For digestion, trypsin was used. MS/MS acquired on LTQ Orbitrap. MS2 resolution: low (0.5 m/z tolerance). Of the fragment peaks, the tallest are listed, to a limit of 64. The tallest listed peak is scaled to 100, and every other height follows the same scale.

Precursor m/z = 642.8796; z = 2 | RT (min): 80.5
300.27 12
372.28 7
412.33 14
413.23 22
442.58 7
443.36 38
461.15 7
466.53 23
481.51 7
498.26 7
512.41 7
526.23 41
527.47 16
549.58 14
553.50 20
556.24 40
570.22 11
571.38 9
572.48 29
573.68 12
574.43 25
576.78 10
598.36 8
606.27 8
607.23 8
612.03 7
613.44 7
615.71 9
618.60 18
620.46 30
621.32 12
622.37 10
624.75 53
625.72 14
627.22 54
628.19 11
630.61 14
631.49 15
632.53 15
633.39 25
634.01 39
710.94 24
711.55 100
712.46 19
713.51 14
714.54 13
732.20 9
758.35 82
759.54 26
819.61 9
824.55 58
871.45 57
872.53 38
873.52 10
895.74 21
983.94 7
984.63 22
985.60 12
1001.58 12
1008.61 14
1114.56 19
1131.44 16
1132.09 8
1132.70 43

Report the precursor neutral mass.
(m/z − 1.00728) × 2 = 1283.745 Da.

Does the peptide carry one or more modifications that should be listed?
Yes, the following: a heavy SILAC label on K12.

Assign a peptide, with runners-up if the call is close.
EFLALASSSLLK[+6.0201]
Reliability: 99%

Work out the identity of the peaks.
372.28 (b3-H2O) | 443.36 (b4-H2O) | 461.15 (b4) | 466.53 (y4) | 553.50 (y5) | 574.43 (b5) | 634.01 (precursor-H2O(2+)) | 711.55 (y7) | 712.46 (y7+i) | 819.61 (b8) | 824.55 (y8) | 895.74 (y9) | 1001.58 (b10-H2O) | 1008.61 (y10) | 1132.70 (b11)

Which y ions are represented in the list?
y4, y5, y7, y8, y9 and y10.

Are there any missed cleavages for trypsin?
It has none.

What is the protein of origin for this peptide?
Nck-associated protein 1 (Nckap1, P28660), residues 1057 to 1068.

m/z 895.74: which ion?
m/z 895.74 is y9: the last 9 residues (ALASSSLLK), charge 1+.